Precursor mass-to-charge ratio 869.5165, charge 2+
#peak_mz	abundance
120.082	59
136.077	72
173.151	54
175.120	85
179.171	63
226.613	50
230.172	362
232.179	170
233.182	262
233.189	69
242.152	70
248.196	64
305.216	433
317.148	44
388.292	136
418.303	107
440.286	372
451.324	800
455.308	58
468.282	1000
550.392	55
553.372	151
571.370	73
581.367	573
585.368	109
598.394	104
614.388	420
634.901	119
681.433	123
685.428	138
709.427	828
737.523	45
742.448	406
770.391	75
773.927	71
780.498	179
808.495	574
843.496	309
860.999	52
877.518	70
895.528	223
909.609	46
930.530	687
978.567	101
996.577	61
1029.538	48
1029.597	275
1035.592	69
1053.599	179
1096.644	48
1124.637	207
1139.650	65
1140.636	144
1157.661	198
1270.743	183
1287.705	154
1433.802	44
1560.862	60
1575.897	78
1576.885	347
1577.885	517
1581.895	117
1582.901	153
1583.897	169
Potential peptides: {"[TMTpro]-YIQVSTGAYK[TMTpro]": "99%"}
Theoretical neutral mass: 1736.9958 Da | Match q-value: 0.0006 | Taxon: Mus musculus | Precursor neutral mass: 1737.018 Da
Labelled peaks: 468.282 (b1); 709.427 (b3); 451.324 (y1); 930.530 (y6); 808.495 (b4); 581.367 (b2); 305.216 (tag ion); 614.388 (y2); 742.448 (y4); 440.286 (a1); 843.496 (y5); 1029.597 (y7); 895.528 (b5); 1124.637 (b8); 1157.661 (y8); 1270.743 (y9); 780.498 (a4); 1053.599 (b7); 1287.705 (b9); 553.372 (a2); 1140.636 (y8-NH3); 685.428 (y3); 681.433 (a3); 978.567 (b6-H2O); 136.077 (immonium Y); 877.518 (b5-H2O); 242.152 (IQ internal); 1035.592 (b7-H2O); 1139.650 (y8-H2O); 996.577 (b6); 860.999 (parent-NH3(2+)); 1096.644 (a8); 317.148 (STGA internal)

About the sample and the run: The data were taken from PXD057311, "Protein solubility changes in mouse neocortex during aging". The sample was obtained from Mus musculus. Conditions of this sample: run type: fraction series; material: neocortex; fraction: basic pH fraction 20. The proteins were cleaved with trypsin. Instrument and fragmentation method: Orbitrap Exploris 480, HCD.